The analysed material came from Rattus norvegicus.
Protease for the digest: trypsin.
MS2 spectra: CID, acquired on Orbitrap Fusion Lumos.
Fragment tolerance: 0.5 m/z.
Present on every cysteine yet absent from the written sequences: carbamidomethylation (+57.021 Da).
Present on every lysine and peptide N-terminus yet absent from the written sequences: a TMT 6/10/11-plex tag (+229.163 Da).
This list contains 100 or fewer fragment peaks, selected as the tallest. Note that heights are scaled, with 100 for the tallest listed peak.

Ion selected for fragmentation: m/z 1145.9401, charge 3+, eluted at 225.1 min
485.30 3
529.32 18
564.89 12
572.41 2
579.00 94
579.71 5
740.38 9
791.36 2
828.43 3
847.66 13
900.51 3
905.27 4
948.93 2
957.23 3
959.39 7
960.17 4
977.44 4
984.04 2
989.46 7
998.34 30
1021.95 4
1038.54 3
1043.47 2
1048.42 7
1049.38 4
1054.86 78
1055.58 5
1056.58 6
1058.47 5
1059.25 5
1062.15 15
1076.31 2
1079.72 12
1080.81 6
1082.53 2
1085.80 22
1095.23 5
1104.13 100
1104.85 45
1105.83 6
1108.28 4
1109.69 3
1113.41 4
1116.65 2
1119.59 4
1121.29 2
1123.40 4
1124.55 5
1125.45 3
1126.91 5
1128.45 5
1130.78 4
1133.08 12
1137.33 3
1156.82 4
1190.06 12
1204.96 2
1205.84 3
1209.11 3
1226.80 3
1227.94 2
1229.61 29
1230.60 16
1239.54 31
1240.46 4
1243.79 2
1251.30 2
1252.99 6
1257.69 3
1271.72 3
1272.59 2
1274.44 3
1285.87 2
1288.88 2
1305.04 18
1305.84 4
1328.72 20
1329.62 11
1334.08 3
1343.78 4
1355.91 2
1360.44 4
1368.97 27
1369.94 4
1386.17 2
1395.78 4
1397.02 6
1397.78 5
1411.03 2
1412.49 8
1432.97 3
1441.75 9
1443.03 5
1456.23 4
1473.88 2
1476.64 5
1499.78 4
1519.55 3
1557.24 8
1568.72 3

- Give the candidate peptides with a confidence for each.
  AALSAGKVPPETIDSVIVGNVMQSSSDAAY, probability 0.99

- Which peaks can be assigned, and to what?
  y8: 828.43
y9: 959.39
y10: 1058.47
y12: 1229.61
y13: 1328.72
y14: 1441.75
b3: 485.30
b4: 572.41
b7²⁺: 529.32
b8: 1156.82
b8²⁺: 579.00
b11²⁺: 740.38
b13²⁺: 847.66
b16²⁺: 998.34
b17²⁺: 1054.86
b18²⁺: 1104.13
b19²⁺: 1133.08
b20²⁺: 1190.06
b21²⁺: 1239.54
b22²⁺: 1305.04
y24²⁺ or b23²⁺: 1368.97
y12 M+1: 1230.60
y13 M+1: 1329.62

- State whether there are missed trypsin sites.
  1: after K7.